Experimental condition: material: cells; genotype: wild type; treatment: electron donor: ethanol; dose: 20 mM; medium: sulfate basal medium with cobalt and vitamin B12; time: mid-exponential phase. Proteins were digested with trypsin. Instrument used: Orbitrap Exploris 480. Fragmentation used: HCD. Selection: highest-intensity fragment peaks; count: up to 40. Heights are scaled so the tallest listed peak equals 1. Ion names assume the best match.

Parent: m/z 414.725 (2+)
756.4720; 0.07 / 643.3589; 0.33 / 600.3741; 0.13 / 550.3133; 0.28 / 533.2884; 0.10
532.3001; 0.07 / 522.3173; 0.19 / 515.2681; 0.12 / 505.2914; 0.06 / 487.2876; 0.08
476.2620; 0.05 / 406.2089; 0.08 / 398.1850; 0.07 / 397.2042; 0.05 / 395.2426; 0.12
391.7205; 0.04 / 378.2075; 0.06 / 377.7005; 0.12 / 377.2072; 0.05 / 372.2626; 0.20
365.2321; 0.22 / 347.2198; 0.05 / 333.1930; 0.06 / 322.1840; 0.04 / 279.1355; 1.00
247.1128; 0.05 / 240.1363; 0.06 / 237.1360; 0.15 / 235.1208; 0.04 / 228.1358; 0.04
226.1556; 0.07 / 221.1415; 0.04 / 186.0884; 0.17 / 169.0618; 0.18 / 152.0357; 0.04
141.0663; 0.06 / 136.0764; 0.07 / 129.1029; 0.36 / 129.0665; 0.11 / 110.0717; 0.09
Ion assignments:
* 279.1355 = y2 +PY
* 515.2681 = y4 +VH
* 643.3589 = y5 +K
* 322.1840 = y5++
* 186.0884 = b2 +GQ
* 550.3133 = b5 +KVH
* 398.1850 = y3-H2O
* 377.7005 = y6-NH3++
* 169.0618 = b2-NH3
* 395.2426 = b4-H2O
* 532.3001 = b5-H2O
* 533.2884 = b5-NH3
* 522.3173 = a5
* 406.2089 = prec-NH3++
* 235.1208 = internal HP
* 237.1360 = internal VH
* 365.2321 = internal KVH
* 110.0717 = H immonium
* 136.0764 = Y immonium
Call: GQKVHPY
Confidence: 80%
Competing matches: none close
Measured neutral mass: 827.435 Da